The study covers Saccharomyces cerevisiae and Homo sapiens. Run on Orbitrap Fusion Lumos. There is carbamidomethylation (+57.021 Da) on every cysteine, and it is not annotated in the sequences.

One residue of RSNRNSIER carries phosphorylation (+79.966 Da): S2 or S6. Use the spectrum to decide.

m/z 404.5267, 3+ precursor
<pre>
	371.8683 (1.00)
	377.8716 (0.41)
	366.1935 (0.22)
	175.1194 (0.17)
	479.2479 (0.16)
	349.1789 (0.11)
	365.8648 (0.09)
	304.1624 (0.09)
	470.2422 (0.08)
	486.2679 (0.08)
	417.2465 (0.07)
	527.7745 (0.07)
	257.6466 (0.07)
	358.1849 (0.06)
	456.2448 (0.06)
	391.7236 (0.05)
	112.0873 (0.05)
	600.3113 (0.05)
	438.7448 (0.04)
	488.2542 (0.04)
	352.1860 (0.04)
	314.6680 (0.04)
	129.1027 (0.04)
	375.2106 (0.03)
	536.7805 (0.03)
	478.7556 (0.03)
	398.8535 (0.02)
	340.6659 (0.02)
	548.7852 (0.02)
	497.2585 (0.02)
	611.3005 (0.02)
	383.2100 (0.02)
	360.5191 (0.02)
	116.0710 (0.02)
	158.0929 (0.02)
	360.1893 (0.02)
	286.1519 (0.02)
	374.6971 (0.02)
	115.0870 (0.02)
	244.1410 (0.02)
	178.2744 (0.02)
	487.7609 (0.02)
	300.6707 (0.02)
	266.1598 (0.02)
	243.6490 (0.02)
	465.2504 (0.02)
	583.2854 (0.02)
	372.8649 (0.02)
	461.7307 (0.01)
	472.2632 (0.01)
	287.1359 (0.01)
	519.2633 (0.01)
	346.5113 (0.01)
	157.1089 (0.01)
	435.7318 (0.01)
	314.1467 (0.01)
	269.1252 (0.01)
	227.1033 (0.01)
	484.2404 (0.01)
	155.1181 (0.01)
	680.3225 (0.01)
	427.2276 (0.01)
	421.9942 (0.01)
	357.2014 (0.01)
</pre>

The site is S6, that is, RSNRNS[+79.9663]IER. For b_4(2+) at 257.6466, b_5(2+) at 314.6680 and b_3 at 358.1849, S6 gives a match and placement on S2 gives none.

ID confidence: almost certain, 99%
Peak identities:
112.0873	imm R-NH3
157.1089	y_1-H2O
158.0929	y_1-NH3
175.1194	y_1
244.1410	b_2
257.6466	b_4(2+)
286.1519	y_2-H2O
287.1359	y_2-NH3
304.1624	y_2
314.6680	b_5(2+)
349.1789	b_6-H3PO4(2+)
358.1849	b_3
371.8683	precursor-H3PO4(3+)
398.8535	precursor-NH3(3+)
417.2465	y_3
435.7318	y_7-H3PO4(2+)
470.2422	b_8-H3PO4(2+)
479.2479	y_8-H3PO4(2+)
486.2679	y_4-H3PO4
497.2585	b_4-NH3
600.3113	y_5-H3PO4
611.3005	b_5-NH3